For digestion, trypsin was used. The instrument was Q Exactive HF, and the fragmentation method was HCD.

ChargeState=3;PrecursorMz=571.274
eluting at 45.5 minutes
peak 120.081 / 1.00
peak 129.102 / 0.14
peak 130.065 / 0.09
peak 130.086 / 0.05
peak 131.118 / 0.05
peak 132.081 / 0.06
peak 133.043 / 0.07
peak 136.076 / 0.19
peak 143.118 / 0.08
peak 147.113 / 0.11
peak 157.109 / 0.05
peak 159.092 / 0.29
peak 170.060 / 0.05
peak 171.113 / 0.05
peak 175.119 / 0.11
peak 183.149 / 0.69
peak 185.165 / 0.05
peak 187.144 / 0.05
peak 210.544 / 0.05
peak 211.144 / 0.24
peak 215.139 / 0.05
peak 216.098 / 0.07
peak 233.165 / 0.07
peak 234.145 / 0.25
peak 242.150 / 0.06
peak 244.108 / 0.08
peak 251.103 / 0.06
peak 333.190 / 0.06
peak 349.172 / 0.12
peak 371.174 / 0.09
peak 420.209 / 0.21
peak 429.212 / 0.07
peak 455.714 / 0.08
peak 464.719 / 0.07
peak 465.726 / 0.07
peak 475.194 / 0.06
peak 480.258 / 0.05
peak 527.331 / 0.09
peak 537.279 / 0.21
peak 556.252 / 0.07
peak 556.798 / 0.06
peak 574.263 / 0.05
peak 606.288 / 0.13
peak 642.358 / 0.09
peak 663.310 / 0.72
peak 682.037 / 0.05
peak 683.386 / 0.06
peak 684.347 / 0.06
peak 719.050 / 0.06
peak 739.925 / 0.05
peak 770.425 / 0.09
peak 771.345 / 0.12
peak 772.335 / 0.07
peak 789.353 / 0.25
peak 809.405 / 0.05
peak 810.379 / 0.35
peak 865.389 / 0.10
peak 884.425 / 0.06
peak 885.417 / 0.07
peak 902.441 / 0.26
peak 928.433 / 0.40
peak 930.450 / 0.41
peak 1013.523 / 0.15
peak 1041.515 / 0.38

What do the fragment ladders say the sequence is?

The precursor ion at m/z 571.274 carries charge 3+, so its neutral mass is 1710.800 Da.

For the y series, read from the C-terminus and start from water plus a proton (19.018):
y1 147.113: +128.095 = K
y2 234.145: +87.032 = S
y3 349.172: +115.027 = D
y4 420.209: +71.037 = A
y5 606.288: +186.079 = W
y6 663.310: +57.022 = G
y7 810.379: +147.069 = F
From the last y ion to the whole peptide (MH+): 901.43 = an unassigned stretch

b series | from N-terminus | start H+ (1.007):
b2 251.103: +250.096 = tentatively S + Y, order unknown
b4 475.194: +224.091 = tentatively H + S, order unknown
b5 574.263: +99.069 = V
b7 789.353: +215.090 = tentatively N + T, or Q + S, order unknown
b8 902.441: +113.088 = L/I

That gives <250.096><224.091>V<215.090>LFGWADSK; these steps do not settle the rest. Each L may be isoleucine.

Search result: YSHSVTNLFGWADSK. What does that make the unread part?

The gap of 250.096 is YS, calculated 250.095.
The gap of 224.091 is HS, calculated 224.091.
The gap of 215.090 is TN, calculated 215.091.
Its calculated mass is 1710.800 Da, and the precursor gives 1710.800.

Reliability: almost certain, 99%
Annotation: {"120.081": "imm F", "663.310": "y6", "810.379": "y7", "159.092": "imm W", "902.441": "b8", "789.353": "b7", "234.145": "y2", "420.209": "y4", "136.076": "imm Y", "129.102": "y1-H2O", "606.288": "y5", "771.345": "b7-H2O", "349.172": "y3", "147.113": "y1", "244.108": "internal-GW", "885.417": "b8-NH3", "216.098": "internal-TN", "556.252": "b5-H2O", "475.194": "b4", "251.103": "b2", "884.425": "b8-H2O", "130.086": "y1-NH3", "574.263": "b5"}